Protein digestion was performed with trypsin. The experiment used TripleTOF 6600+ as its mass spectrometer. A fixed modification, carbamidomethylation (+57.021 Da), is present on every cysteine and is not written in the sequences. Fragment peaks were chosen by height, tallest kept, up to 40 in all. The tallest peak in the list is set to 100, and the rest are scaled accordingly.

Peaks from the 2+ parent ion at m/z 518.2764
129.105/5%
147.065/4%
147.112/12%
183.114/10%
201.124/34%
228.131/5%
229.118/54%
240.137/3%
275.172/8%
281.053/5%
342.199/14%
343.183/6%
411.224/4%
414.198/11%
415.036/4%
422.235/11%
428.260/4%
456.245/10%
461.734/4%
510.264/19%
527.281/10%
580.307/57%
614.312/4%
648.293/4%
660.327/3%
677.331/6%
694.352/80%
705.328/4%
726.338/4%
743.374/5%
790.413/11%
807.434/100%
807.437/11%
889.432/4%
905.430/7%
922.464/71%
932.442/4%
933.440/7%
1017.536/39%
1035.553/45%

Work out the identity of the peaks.
147.112: y1 +K
275.172: y2 +Q
422.235: y3 +F
580.307: y5 +AS
694.352: y6 +N
807.437: y7 +L
922.464: y8 +D
461.734: y8++
229.118: b2 +LD
342.199: b3 +L
456.245: b4 +N
527.281: b5 +A
614.312: b6 +S
889.432: b8 +FQ
677.331: y6-NH3
790.413: y7-NH3
905.430: y8-NH3
743.374: b7-H2O
201.124: a2
414.198: int DLNA

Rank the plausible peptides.
LDLNASFQK (prob. 0.99)

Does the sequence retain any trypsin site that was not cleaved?
The peptide contains none.

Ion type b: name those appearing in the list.
b2, b3, b4, b5, b6 and b8.

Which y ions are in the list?
y1, y2, y3, y5, y6, y7 and y8.

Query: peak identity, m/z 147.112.
The peak at m/z 147.112 belongs to y1, i.e. the last residue (K), charge 1+.